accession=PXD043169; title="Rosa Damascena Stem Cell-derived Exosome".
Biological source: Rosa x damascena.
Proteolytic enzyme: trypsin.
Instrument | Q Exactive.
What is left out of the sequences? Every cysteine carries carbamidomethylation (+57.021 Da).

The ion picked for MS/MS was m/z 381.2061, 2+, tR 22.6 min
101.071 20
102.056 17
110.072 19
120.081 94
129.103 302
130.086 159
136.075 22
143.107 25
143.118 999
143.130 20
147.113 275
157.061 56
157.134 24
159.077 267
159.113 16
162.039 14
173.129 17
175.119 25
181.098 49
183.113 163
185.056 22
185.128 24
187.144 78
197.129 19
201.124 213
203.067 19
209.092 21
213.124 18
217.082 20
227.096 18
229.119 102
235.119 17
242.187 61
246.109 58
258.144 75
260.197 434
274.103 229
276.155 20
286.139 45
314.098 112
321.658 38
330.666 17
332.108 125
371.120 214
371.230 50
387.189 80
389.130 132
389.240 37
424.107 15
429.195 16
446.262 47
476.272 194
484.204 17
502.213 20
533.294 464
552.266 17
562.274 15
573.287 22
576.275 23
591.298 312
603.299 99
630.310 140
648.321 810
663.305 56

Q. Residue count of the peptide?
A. The peptide is 7 residues long.

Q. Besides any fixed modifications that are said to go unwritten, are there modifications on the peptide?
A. None to report.

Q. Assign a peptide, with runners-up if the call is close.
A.
1) EVGSELK [0.95]

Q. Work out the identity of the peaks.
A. a1 at 102.06 | y1-H2O at 129.10 | y1-NH3 at 130.09 | y1 at 147.11 | a2 at 201.12 | b2 at 229.12 | y2-H2O at 242.19 | a3 at 258.14 | y2 at 260.20 | GSE internal at 274.10 | b3 at 286.14 | y3-H2O at 371.23 | GSEL internal at 387.19 | y3 at 389.24 | y4 at 476.27 | b5-H2O at 484.20 | b5 at 502.21 | y5 at 533.29

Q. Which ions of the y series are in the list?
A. y1, y2, y3, y4 and y5.

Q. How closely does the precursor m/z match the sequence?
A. Theoretical m/z 381.2056; mass error +1.3 ppm.

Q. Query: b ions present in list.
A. b2, b3 and b5.

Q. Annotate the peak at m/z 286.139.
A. The peak at m/z 286.139 comes from b3, that is, the first 3 residues (EVG), charge 1+.